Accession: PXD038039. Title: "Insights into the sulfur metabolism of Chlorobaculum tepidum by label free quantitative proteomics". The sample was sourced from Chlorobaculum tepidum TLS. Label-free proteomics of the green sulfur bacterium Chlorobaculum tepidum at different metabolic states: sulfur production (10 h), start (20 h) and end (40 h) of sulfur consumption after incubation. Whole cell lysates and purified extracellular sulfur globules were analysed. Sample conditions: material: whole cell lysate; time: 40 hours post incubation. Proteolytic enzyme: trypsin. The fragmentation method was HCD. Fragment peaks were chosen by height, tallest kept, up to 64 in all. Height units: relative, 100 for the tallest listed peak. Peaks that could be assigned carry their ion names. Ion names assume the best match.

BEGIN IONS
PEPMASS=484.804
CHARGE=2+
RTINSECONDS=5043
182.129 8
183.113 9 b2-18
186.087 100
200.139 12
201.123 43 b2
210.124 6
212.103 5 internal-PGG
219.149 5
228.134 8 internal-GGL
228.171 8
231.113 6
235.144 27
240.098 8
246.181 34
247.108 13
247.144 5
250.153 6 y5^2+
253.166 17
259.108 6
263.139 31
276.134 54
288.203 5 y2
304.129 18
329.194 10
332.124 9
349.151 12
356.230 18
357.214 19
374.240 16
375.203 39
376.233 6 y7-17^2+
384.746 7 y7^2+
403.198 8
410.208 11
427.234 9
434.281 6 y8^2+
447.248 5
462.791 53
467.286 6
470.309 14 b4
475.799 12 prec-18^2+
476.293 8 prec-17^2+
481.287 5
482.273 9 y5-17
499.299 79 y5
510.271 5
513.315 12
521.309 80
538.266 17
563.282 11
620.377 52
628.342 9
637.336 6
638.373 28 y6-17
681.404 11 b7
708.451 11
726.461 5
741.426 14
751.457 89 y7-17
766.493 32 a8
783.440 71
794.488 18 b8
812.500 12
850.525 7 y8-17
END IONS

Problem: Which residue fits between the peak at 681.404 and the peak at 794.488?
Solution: Subtraction gives 113.084, which matches the residue mass of leucine or isoleucine (L/I) (113.084).

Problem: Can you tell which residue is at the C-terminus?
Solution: Arginine, R.

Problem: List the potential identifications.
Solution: TVIRPGGLR
Confidence: 98%

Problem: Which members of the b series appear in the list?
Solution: b2, b4, b7 and b8.

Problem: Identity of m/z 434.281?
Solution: m/z 434.281: y8^2+, the last 8 residues (VIRPGGLR), charge 2+.

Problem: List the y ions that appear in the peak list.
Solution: y2, y5, y7 and y8.